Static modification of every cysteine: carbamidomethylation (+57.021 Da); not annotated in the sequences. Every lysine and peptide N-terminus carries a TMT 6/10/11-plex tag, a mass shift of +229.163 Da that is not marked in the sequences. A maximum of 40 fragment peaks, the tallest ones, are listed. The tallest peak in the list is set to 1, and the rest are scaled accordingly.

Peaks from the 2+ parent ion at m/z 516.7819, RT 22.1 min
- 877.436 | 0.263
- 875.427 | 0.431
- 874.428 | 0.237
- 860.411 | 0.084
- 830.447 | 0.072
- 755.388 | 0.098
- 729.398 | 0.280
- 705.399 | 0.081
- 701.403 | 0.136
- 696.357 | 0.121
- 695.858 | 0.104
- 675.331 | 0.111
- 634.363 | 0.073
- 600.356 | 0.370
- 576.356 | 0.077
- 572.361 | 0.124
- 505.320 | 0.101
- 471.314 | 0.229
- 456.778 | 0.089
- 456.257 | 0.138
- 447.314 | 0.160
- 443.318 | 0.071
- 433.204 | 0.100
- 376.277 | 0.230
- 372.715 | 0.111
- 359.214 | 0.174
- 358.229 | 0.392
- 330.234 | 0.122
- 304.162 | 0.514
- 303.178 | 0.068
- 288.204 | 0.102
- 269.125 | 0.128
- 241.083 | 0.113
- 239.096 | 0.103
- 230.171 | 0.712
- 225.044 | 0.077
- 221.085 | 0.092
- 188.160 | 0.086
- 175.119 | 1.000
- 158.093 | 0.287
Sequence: EAEGLER (confidence 0.50); or LGAEEER (confidence 0.05)
Observed mass: 1031.549 Da
Marked peaks for the leading candidate:
- 877.436 | 0.263 [unknown]
- 875.427 | 0.431 [unknown]
- 874.428 | 0.237 [unknown]
- 860.411 | 0.084 [unknown]
- 830.447 | 0.072 [unknown]
- 755.388 | 0.098 [unknown]
- 729.398 | 0.280 [b5]
- 705.399 | 0.081 [unknown]
- 701.403 | 0.136 [a5]
- 696.357 | 0.121 [unknown]
- 695.858 | 0.104 [unknown]
- 675.331 | 0.111 [unknown]
- 634.363 | 0.073 [unknown]
- 600.356 | 0.370 [unknown]
- 576.356 | 0.077 [unknown]
- 572.361 | 0.124 [unknown]
- 505.320 | 0.101 [unknown]
- 471.314 | 0.229 [unknown]
- 456.778 | 0.089 [unknown]
- 456.257 | 0.138 [y4-H2O]
- 447.314 | 0.160 [unknown]
- 443.318 | 0.071 [unknown]
- 433.204 | 0.100 [unknown]
- 376.277 | 0.230 [unknown]
- 372.715 | 0.111 [unknown]
- 359.214 | 0.174 [b1]
- 358.229 | 0.392 [unknown]
- 330.234 | 0.122 [unknown]
- 304.162 | 0.514 [y2]
- 303.178 | 0.068 [unknown]
- 288.204 | 0.102 [unknown]
- 269.125 | 0.128 [unknown]
- 241.083 | 0.113 [unknown]
- 239.096 | 0.103 [unknown]
- 230.171 | 0.712 [cleaved tag]
- 225.044 | 0.077 [unknown]
- 221.085 | 0.092 [unknown]
- 188.160 | 0.086 [unknown]
- 175.119 | 1.000 [y1]
- 158.093 | 0.287 [y1-NH3]

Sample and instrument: The sample was sourced from Mus musculus. Conditions of this sample: material: spinal cord, Triton X-100 insoluble fraction; extract: 0.5% Triton X-100 insoluble fraction. Proteolytic enzyme: trypsin. Mass spectrometer used: Orbitrap Fusion Lumos.